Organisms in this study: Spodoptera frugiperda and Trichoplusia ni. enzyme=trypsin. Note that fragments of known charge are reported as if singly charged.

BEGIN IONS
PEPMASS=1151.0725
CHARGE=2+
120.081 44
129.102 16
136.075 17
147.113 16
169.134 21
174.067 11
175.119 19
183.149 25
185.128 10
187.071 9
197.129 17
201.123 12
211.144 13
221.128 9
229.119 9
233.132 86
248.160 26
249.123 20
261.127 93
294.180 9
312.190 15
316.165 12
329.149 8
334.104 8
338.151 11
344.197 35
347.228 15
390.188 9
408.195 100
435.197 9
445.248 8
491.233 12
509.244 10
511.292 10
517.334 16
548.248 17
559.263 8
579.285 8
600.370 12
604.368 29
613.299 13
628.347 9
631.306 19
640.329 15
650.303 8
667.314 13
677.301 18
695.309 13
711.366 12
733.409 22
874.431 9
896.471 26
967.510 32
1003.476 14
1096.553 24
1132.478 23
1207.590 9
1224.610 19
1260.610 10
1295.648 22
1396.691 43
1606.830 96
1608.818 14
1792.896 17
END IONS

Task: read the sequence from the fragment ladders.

The neutral mass of the precursor (m/z 1151.0725, 2+) is 2300.130 Da.

Beginning at water plus a proton (19.018), read the y ions from the C-terminus:
y1 147.113: +128.095 = K
y2 248.160: +101.047 = T
y3 347.228: +99.068 = V
y5 517.334: +170.106 = a gap that may be A + V, or G + L/I (this step gives no order)
y6 604.368: +87.034 = S
y7 733.409: +129.041 = E
y8 896.471: +163.062 = Y
y9 967.510: +71.039 = A
y10 1096.553: +129.043 = E
y11 1224.610: +128.057 = Q
y12 1295.648: +71.038 = A
y13 1396.691: +101.043 = T
y15 1606.830: +210.139 = a gap that may be L/I + P (this step gives no order)
y? 1792.896: +186.066 = a gap that may be W, or A + D, or E + G (this step gives no order)
From the last y ion up to MH+: 508.24 = a stretch of undetermined residues

b series, N-terminal residue first, counted from a proton (1.007):
b2 261.127: +260.120 = a gap that may be L/I + M(+15.99), or P + Y (this step gives no order)
b3 408.195: +147.068 = F
b4 509.244: +101.049 = T
b? 695.309: +186.065 = a gap that may be W, or A + D, or E + G (this step gives no order)

These singly charged ions give only part of the sequence: <260.120>FT<186.065><210.139>TAQEAYES<170.106>VTK.

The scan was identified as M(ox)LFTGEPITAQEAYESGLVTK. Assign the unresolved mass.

M(ox)L weighs 260.119, for the gap of 260.120.
GE weighs 186.064, for the gap of 186.065.
PI weighs 210.137, for the gap of 210.139.
GL weighs 170.106, for the gap of 170.106.
The whole peptide comes to 2300.125 Da, against 2300.130 measured.

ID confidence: near certain
Peak annotations: 147.113 [y1+ +K]; 248.160 [y2+ +T]; 347.228 [y3+ +V]; 517.334 [y5+ +GL]; 604.368 [y6+ +S]; 733.409 [y7+ +E]; 896.471 [y8+ +Y]; 967.510 [y9+ +A]; 1096.553 [y10+ +E]; 1224.610 [y11+ +Q]; 1295.648 [y12+ +A]; 1396.691 [y13+ +T]; 1606.830 [y15+ +PI]; 1792.896 [y17+ +GE]; 261.127 [b2+ +M(ox)L]; 408.195 [b3+ +F]; 509.244 [b4+ +T]; 695.309 [b6+ +GE]; 129.102 [y1-H2O+]; 1207.590 [y11-NH3+]; 197.129 [b2-CH4SO+]; 344.197 [b3-CH4SO+]; 390.188 [b3-H2O+]; 445.248 [b4-CH4SO+]; 491.233 [b4-H2O+]; 548.248 [b5-H2O+]; 631.306 [b6-CH4SO+]; 677.301 [b6-H2O+]; 233.132 [a2+]; 667.314 [a6+]; 183.149 [internal-PI-CO]; 187.071 [internal-GE]; 201.123 [internal-VT]; 211.144 [internal-PI]; 221.128 [internal-FT-CO]; 249.123 [internal-FT]; 294.180 [internal-PIT-H2O]; 312.190 [internal-PIT]; 640.329 [internal-PITAQE]; 120.081 [immonium F]; 136.075 [immonium Y]